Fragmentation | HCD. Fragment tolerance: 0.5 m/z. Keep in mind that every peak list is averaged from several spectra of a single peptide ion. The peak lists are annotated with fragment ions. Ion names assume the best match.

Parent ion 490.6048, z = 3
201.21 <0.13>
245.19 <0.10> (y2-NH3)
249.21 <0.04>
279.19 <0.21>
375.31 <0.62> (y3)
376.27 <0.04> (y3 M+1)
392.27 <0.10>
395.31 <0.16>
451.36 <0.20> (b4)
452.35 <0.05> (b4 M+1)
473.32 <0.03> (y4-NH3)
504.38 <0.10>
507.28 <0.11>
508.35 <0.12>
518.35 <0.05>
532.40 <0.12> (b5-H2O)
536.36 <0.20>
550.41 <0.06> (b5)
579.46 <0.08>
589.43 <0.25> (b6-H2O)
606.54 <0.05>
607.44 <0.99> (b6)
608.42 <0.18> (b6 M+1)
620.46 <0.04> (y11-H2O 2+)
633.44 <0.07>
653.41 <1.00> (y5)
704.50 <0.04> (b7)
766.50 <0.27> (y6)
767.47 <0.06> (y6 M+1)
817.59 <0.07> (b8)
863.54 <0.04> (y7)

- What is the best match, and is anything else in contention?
  - VIHTVGPIYDLDK 0.99